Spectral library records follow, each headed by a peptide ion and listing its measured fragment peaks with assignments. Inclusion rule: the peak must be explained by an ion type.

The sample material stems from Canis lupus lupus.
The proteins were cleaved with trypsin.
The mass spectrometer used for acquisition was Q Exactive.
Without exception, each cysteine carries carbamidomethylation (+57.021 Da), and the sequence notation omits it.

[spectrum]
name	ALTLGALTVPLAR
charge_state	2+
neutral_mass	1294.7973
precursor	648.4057
mass/charge intensity   ion
-----------------------------------
897.548     999         y9
656.406     414         y6
769.489     351         y7
268.164     336         b3-18
185.128     300         b2
286.174     274         b3
157.133     229         a2
187.143     218         int(LT-28)
1010.633    203         y10
175.119     178         y1
555.358     162         y5
1111.682    141         y11
215.139     96          int(LT)
439.264     92          y4-17
242.149     86          int(LGA)
272.160     83          int(TLG)
509.305     76          b6-18
343.197     60          int(TLGA)
381.247     53          b4-18
Match confidence: secure, 99%

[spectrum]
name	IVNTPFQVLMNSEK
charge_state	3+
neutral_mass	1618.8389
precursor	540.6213
mass/charge intensity   ion
-----------------------------------
120.081     999         imm F
721.354     711         y6
608.269     600         y5
820.415     444         y7
185.164     432         a2
428.249     282         b4
477.228     267         y4
129.101     259         y1-18
373.187     242         int(PFQ)
147.112     215         y1
217.133     206         int(PF-28)
213.159     205         b2
363.186     183         y3
507.292     181         b5-18
245.128     165         int(PF)
588.297     164         y10-17(2+)
130.086     149         y1-17
948.480     140         y8
672.375     137         b6
472.256     110         int(PFQV)
800.422     106         b7
782.410     102         b7-18
525.296     101         b5
654.357     99          b6-18
216.096     99          int(NT)
931.464     94          y8-17
Match confidence: secure, 99%

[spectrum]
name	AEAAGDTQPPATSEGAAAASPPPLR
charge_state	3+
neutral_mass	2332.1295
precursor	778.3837
mass/charge intensity   ion
-----------------------------------
579.359     999         y5
666.391     644         y6
737.427     610         y7
795.414     442         y17(2+)
808.464     420         y8
744.312     412         b8
879.501     236         y9
272.122     166         b3
726.302     166         b8-18
482.306     165         y4
201.086     131         b2
290.183     121         y5(2+)
1007.557    117         y11
786.408     106         y17-18(2+)
616.255     106         b7
583.269     91          int(PPATSE)
515.207     90          b6
175.118     82          y1
562.331     82          y5-17
343.159     70          b4
367.196     69          int(PPAT)
274.101     67          int(GDT)
1110.498    63          b12
315.128     59          int(AAGD)
173.091     57          a2
598.241     52          b7-18
266.148     47          int(PPA)
Match confidence: secure, 99%

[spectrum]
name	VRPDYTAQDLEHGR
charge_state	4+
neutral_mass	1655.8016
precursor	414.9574
mass/charge intensity   ion
-----------------------------------
468.256     999         b4
136.076     550         imm Y
726.353     474         y6
419.197     455         y7-17(2+)
369.199     442         y3
631.320     402         b5
239.150     336         b2-17
498.242     307         y4
418.704     276         y7-18(2+)
611.325     268         y5
232.140     266         y2
463.228     193         y8(2+)
256.177     143         b2
714.354     113         b6-18
185.104     113         y3(2+)
175.119     108         y1
145.097     105         int(TA-28)
200.102     99          int(AQ)
363.680     99          y6(2+)
315.130     95          int(AQD)
854.408     89          y7
173.092     84          int(TA)
732.363     82          b6
837.384     81          y7-17
427.708     80          y7(2+)
240.619     63          y4-18(2+)
213.086     63          int(PD)
306.165     63          y5(2+)
357.682     61          b6-18(2+)
244.093     57          int(QD)
513.749     57          y9(2+)
480.232     56          y4-18
Match confidence: secure, 99%

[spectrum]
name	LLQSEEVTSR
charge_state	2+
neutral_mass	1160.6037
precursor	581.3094
mass/charge intensity   ion
-----------------------------------
807.381     999         y7
86.097      942         imm L/I
935.439     818         y8
199.180     770         a2
459.218     505         y8-18(2+)
101.071     383         imm Q
918.415     304         y8-17
363.197     292         y3
227.174     281         b2
591.307     281         y5
720.349     236         y6
462.265     204         y4
84.045      178         imm E-18
917.427     163         y8-18
242.149     111         int(LQ)
102.055     103         imm E
1048.529    92          y9
355.232     89          b3
175.118     88          y1
262.150     80          y2
468.223     73          y8(2+)
216.097     45          int(QS)
789.369     44          y7-18
198.086     36          int(QS-18)
702.338     35          y6-18
515.759     31          y9-18(2+)
Match confidence: secure, 99%